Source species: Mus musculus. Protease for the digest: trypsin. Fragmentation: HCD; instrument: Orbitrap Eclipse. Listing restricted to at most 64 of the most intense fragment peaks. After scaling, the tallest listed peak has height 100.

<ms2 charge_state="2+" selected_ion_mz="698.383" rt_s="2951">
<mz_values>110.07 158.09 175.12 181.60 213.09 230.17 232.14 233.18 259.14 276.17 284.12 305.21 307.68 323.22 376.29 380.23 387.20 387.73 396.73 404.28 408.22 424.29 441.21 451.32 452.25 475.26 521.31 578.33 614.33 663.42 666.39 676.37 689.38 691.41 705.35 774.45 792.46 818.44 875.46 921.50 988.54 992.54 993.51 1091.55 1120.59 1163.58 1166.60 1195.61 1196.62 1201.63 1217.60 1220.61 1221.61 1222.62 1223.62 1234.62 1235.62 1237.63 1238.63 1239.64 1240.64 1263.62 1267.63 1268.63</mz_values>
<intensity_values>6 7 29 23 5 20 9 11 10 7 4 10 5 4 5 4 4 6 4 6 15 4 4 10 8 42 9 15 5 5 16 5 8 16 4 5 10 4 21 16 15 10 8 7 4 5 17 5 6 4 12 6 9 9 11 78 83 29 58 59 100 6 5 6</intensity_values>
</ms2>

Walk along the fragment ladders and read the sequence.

From precursor m/z 698.383 and charge 2+, the neutral mass comes to 1394.751 Da.

y ions in order from the C-terminus, measured from water plus a proton (19.018):
y1 175.12: +156.10 = R
y2 276.17: +101.05 = T
y4 475.26: +199.09 = maybe A + Q; order not shown
y6 705.35: +230.09 = maybe E + T, or M + V; order not shown
y7 818.44: +113.09 = L/I
y8 875.46: +57.02 = G
y9 988.54: +113.08 = L/I
Step from the last y ion to MH+: 407.22 = C with the terminal +304.21

The b series goes from the N-terminus, and its starting value is a proton (1.007):
b1 408.22: +407.21 = C with the terminal +304.21
b2 521.31: +113.09 = L/I
b3 578.33: +57.02 = G
b4 691.41: +113.08 = L/I
b5 792.46: +101.05 = T
b6 921.50: +129.04 = E
b7 992.54: +71.04 = A
b8 1120.59: +128.05 = Q
How far from the last b ion to MH+ minus water? 257.16 = maybe R + T; order not shown

It matches [+304.2071]-CLGLTEAQTR, which is 1394.751 Da by calculation. The steps do not tell L from I, so the letters chosen there are not shown by the ladders.

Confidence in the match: near certain
What each peak is: y1-NH3 at 158.09, y1 at 175.12, y2-NH3 at 259.14, y2 at 276.17, intact tag at 305.21, a1 at 380.23, y3-NH3 at 387.20, b1 at 408.22, y4 at 475.26, b2 at 521.31, b3 at 578.33, a4 at 663.42, p-H2O++ at 689.38, b4 at 691.41, y6 at 705.35, b5-H2O at 774.45, b5 at 792.46, y7 at 818.44, y8 at 875.46, b6 at 921.50, y9 at 988.54, b7 at 992.54, b8 at 1120.59